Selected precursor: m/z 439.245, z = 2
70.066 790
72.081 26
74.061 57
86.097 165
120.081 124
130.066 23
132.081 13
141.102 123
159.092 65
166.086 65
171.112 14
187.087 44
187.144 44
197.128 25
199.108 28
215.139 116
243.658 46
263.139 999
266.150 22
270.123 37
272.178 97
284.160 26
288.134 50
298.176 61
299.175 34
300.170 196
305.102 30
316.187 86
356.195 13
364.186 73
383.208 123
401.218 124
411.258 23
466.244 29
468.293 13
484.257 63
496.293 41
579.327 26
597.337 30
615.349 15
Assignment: LWTITPF
Chance of being right: 99%
Modifications: none
Chemical formula: C45H64N8O10
Matched intensity: 86%
Bond coverage: 5 of 6
From protein: Actin-interacting protein 1 (PSYICH_LOCUS10029, A0A9P0GHV1)
Organism: Psylliodes chrysocephalus
Observed mass: 876.475 Da
Fragment annotation: 166.086 (y1), 263.139 (y2), 364.186 (y3), 300.170 (b2), 401.218 (b3), 615.349 (b5), 383.208 (b3-H2O), 496.293 (b4-H2O), 597.337 (b5-H2O), 272.178 (a2), 171.112 (int(TP-CO)), 187.144 (int(TI-CO)), 197.128 (int(TI-H2O)), 199.108 (int(TP)), 215.139 (int(TI)), 270.123 (int(WT-H2O)), 288.134 (int(WT)), 298.176 (int(TIT-H2O)), 316.187 (int(TIT)), 70.066 (imm(P)), 74.061 (imm(T)), 86.097 (imm(L/I)), 120.081 (imm(F)), 159.092 (imm(W))

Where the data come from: Derived from Psylliodes chrysocephalus. Protease for the digest: trypsin. Data were collected with HCD fragmentation on Q Exactive.